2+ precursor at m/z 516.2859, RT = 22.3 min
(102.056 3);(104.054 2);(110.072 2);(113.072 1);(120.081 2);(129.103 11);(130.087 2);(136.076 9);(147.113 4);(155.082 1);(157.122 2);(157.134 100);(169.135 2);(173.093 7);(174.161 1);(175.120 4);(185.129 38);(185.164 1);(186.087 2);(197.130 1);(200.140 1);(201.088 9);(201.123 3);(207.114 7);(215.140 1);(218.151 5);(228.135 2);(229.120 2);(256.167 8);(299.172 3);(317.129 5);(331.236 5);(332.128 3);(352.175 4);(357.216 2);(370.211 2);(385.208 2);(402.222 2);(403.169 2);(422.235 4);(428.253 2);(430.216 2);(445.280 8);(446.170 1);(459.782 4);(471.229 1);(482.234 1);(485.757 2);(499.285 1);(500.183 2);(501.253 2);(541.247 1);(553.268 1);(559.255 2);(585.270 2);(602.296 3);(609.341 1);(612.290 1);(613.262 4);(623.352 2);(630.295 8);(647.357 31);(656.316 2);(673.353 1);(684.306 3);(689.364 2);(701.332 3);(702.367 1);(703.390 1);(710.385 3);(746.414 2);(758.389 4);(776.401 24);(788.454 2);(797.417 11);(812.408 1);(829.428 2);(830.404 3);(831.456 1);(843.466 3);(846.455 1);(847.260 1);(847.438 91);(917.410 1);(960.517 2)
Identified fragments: a2 = 157.134; y8 = 847.438; b2 = 185.129; y6 = 647.357; y7 = 776.401; y1-H2O = 129.103; int. AE = 201.088; b3 = 256.167; y4 = 445.280; int. AE-CO = 173.093; y3 = 331.236; int. MAN = 317.129; y2 = 218.151; y1 = 147.113; y7-H2O = 758.389; y8-NH3 = 830.404; int. ANL = 299.172; int. AEM = 332.128; b7-NH3 = 684.306; imm E = 102.056; y2-NH3 = 201.123; b7 = 701.332; imm M = 104.054; b4 = 385.208; int. AEMA = 403.169; y8-H2O = 829.428; int. AN = 186.087; int. MANL = 430.216; int. ANLA = 370.211; a4 = 357.216; y9 = 960.517; int. NL = 228.135; y4-NH3 = 428.253; y1-NH3 = 130.087; y2-H2O = 200.140; y5-NH3 = 499.285; int. EMAN = 446.170
Suggested sequence: AIAEMANLAK (confidence 0.50) or AIAEMANIAK (confidence 0.50)
Mass alone cannot separate the I and L versions.

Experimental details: Organisms in this study: Nitratidesulfovibrio vulgaris str. Hildenborough and Methanococcus maripaludis S2. Sample details: material: whole cells; medium: CCMA medium, anaerobic, 37 °C; time: stationary phase. The digest was prepared with trypsin. The instrument in this experiment was Orbitrap Exploris 480; ions were fragmented by HCD.